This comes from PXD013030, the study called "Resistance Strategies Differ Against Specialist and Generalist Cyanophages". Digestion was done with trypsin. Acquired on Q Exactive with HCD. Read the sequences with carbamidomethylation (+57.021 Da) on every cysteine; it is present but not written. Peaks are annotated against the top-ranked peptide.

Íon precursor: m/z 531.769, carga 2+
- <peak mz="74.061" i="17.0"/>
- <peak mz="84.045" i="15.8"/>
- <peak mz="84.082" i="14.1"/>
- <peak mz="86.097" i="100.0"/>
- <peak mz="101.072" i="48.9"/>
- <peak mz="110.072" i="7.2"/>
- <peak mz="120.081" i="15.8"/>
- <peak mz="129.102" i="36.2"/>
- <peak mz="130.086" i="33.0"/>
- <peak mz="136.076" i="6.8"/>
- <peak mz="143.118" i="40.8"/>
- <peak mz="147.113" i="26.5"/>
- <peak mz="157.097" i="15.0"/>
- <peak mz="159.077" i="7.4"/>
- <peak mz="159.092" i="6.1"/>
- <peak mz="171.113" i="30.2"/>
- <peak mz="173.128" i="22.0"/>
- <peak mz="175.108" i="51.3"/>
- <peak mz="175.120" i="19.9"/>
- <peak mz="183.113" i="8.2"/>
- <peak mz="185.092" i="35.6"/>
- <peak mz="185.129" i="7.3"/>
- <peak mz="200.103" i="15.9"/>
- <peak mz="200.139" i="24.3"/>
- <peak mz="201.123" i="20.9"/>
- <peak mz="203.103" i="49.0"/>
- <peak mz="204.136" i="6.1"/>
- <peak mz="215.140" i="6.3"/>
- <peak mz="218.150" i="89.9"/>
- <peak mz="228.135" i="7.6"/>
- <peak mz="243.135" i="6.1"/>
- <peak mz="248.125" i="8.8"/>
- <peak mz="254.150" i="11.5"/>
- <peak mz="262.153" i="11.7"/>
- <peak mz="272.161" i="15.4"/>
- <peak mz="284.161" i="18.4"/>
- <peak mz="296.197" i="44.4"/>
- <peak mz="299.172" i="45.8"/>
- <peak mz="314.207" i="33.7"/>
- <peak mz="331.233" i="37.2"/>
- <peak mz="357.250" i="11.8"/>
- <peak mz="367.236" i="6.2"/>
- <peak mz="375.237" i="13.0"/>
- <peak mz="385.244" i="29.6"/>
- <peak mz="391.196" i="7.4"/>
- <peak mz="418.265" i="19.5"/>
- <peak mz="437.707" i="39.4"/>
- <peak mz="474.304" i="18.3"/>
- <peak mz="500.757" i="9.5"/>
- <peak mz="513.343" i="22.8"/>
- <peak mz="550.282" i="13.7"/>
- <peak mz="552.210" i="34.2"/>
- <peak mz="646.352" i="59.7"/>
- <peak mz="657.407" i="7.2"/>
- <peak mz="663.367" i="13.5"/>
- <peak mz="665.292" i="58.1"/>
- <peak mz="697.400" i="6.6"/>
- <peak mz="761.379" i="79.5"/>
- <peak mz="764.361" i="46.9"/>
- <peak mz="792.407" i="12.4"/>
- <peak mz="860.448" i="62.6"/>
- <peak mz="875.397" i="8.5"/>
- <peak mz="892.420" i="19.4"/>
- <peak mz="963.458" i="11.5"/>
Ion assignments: nothing assigned
Match: no confident match
Neutral mass: 1061.523 Da